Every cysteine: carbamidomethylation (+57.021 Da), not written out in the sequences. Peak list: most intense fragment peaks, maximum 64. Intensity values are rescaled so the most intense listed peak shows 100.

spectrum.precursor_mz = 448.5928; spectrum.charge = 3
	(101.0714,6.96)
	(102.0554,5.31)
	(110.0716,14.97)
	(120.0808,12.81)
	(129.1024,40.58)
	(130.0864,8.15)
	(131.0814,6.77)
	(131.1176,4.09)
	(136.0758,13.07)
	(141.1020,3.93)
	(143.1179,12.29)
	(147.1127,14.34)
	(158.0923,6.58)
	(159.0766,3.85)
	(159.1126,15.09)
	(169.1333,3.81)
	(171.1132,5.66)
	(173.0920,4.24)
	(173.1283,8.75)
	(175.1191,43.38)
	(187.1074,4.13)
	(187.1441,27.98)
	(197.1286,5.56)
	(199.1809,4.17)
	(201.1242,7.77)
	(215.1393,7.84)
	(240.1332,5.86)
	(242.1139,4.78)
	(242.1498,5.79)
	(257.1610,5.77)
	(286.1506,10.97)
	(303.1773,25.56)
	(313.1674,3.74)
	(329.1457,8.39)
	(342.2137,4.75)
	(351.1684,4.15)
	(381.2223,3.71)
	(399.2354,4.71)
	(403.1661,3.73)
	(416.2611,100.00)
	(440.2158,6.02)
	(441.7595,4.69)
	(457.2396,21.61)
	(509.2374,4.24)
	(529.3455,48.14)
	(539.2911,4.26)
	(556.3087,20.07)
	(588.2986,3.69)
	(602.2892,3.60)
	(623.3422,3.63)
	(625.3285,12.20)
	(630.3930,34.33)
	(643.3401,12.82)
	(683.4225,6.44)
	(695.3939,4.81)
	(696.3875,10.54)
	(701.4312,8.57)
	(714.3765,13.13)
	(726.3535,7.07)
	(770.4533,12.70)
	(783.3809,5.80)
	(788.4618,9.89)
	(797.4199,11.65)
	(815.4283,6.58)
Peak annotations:
175.1191	y1 +R
303.1773	y2 +Q
416.2611	y3 +I
529.3455	y4 +I
630.3930	y5 +T
701.4312	y6 +A
788.4618	y7 +S
257.1610	b2 +KQ
457.2396	b4 +EA
556.3087	b5 +V
643.3401	b6 +S
714.3765	b7 +A
815.4283	b8 +T
158.0923	y1-17
286.1506	y2-17
399.2354	y3-17
683.4225	y6-18
342.2137	y6-18(2+)
770.4533	y7-18
240.1332	b2-17
120.0808	b2-18(2+)
440.2158	b4-17
625.3285	b6-18
313.1674	b6-18(2+)
797.4199	b8-18
131.0814	int(SA-28)
143.1179	int(AV-28)
159.0766	int(SA)
159.1126	int(VS-28)
171.1132	int(AV)
173.0920	int(AT)
187.1074	int(VS)
187.1441	int(TI-28)
197.1286	int(TI-18)
215.1393	int(TI)
242.1498	int(IQ)
329.1457	int(QEA)
101.0714	Q immonium
102.0554	E immonium
Candidate: KQEAVSATIIQR, 99%
PTMs: none
Theoretical neutral mass: 1342.7569 Da
Precursor error: -0.2 ppm
Intensity explained: 75%
Backbone bonds with an ion: 9 of 11
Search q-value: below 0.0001
From protein: Sodium channel protein type 7 subunit alpha (Scn7a, B1AYL1)
Location: 1623-1634
Species: Mus musculus
Precursor neutral mass: 1342.757 Da

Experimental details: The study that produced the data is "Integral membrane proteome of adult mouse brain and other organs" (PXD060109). Derived from Mus musculus. Conditions of this sample: genotype: wild type; material: lung; extract: integral membrane fraction (carbonate-extracted); time: adult. Peptides were generated by digestion with trypsin.